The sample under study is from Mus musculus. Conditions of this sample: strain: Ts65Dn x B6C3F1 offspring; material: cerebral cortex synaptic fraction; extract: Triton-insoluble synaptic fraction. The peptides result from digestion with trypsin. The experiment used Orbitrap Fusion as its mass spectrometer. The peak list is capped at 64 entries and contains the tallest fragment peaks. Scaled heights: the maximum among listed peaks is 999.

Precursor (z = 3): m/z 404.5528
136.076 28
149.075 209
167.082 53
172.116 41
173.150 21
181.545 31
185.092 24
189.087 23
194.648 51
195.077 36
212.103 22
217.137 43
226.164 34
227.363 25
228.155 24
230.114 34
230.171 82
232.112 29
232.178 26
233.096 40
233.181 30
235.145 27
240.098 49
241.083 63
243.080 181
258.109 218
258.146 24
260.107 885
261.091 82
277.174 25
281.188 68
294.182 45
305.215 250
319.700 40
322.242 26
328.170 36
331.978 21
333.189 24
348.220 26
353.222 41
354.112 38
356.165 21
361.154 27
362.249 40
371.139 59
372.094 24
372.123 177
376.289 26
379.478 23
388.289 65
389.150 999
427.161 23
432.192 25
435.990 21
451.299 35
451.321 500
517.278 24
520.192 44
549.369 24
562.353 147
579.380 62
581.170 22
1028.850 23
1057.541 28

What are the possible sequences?
1. MQEMLQK[TMTpro] (probable)

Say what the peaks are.
  226.16 y1++
  230.11 int QE-CO
  232.11 a2
  233.10 int EM-CO
  240.10 int QE-H2O
  243.08 b2-NH3
  258.11 int QE
  260.11 b2
  261.09 int EM
  305.22 tag ion
  361.15 a3
  371.14 b3-H2O
  372.12 b3-NH3
  389.15 b3
  451.32 y1
  520.19 b4
  562.35 y2-NH3
  579.38 y2

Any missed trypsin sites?
None.

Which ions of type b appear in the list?
b2, b3 and b4.

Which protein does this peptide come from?
Septin-5 (Septin5, Q9Z2Q6), residues 355 to 361.